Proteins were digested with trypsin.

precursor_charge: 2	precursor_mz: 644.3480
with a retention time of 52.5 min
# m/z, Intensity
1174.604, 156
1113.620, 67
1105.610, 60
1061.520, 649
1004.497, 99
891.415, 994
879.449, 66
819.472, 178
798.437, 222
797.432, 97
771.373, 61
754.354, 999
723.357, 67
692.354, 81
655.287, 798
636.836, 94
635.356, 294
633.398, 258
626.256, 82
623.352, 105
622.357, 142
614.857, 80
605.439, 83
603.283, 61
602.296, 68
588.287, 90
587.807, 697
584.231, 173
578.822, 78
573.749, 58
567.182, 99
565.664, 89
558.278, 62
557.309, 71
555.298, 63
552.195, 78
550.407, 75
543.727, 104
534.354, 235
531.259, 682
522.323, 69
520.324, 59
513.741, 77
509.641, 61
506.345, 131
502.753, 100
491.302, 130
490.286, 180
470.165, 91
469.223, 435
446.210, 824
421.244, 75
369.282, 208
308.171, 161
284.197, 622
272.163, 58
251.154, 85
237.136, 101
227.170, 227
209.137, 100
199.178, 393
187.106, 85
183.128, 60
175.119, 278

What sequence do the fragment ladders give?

The precursor's neutral mass is 1286.681 Da, given m/z 644.3480 and charge 2+.

y-ion ladder, read starting at the C-terminus, from H2O plus a proton (19.018):
y1 175.119: +156.101 = R
y3 469.223: +294.104 = tentatively F + M(+15.99), or M + Y, order unknown
y? 655.287: +186.064 = tentatively W, or A + D, or E + G, order unknown
y? 754.354: +99.067 = V
y? 891.415: +137.061 = H
y? 1004.497: +113.082 = L/I
y? 1061.520: +57.023 = G
y? 1174.604: +113.084 = L/I
Last y ion to MH+: 113.08 = L/I

The b-ion series, read from the N-terminus, with a start of 1.007 (one proton):
b? 284.197: +283.190 = an unread stretch
b? 819.472: +535.275 = an unread stretch
Gap between the last b ion and the whole peptide (MH+, less water): 450.21 = an unread stretch

That gives LLGLHV[186.064][294.104]R; these steps do not settle the rest. L = Leu or Ile.

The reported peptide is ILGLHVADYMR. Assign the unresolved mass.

- AD: calculated 186.064, observed 186.064
- YM: calculated 294.104, observed 294.104
Total: 1286.681 Da calculated, 1286.681 Da from the precursor.

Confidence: 99%
Ion assignments:
m/z 754.354: y6
m/z 891.415: y7
m/z 446.210: y7++
m/z 655.287: y5
m/z 587.807: y10++
m/z 531.259: y9++
m/z 1061.520: y9
m/z 284.197: b3
m/z 469.223: y3
m/z 199.178: a2
m/z 175.119: y1
m/z 819.472: b8
m/z 308.171: internal-GLH
m/z 1174.604: y10
m/z 237.136: internal-HV
m/z 502.753: y8++
m/z 1004.497: y8